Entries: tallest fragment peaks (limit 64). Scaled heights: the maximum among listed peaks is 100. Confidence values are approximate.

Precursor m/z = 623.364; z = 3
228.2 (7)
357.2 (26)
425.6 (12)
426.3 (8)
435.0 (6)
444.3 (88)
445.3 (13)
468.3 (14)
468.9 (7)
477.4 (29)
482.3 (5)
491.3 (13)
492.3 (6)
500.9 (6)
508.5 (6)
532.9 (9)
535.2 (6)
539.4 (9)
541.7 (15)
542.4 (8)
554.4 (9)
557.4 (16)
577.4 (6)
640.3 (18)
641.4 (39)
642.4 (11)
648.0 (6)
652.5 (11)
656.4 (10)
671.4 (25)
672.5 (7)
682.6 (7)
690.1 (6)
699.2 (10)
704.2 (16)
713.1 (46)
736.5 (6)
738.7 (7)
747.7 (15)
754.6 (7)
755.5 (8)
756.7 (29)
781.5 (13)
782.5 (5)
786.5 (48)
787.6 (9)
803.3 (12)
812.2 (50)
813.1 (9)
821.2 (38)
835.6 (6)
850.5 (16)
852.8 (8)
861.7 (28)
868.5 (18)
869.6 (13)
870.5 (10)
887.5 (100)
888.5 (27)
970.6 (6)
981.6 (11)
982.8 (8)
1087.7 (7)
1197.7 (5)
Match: VKPTILESITDNISPIK - 99%
PTMs: none; Monoisotopic mass: 1867.0666 Da; Intensity explained: 67%; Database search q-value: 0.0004; Protein: DNA topoisomerase (ATP-hydrolyzing) (gyrA, Q600B1); Residues: 34-50; Taxon: Mesomycoplasma hyopneumoniae; Neutral mass: 1867.070 Da; Order not fixed by the main ion series: V1-K2, P3-I5, P15-I16
Interpreted peaks: 228.2 (b2); 357.2 (y3); 435.0 (b8++); 444.3 (y4); 445.3 (y4 iso1); 491.3 (b9++); 500.9 (y9++); 532.9 (b10-H2O++); 539.4 (b5); 557.4 (y5); 652.5 (b6); 656.4 (b12++ or y12-H2O++); 671.4 (y6); 672.5 (y6 iso1); 713.1 (b13++); 756.7 (b14++); 781.5 (b7); 782.5 (b7 iso1); 786.5 (y7); 787.6 (y7 iso1); 812.2 (y15-H2O++); 821.2 (y15++); 850.5 (b8-H2O); 861.7 (b16++); 868.5 (b8); 887.5 (y8); 888.5 (y8 iso1); 981.6 (b9); 982.8 (b9 iso1); 1087.7 (y10); 1197.7 (b11)

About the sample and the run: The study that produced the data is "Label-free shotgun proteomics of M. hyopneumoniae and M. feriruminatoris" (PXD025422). The study's record names Mesomycoplasma hyopneumoniae 232 and Mycoplasma feriruminatoris. Sample details: strain: 232; material: cells; medium: Hayflick medium without glucose with 0.5% sodium pyruvate; time: 48 h growth. The peptides result from digestion with trypsin. Setup: LTQ Orbitrap Velos, CID. Fragment masses are of low resolution, good to about 0.5 m/z.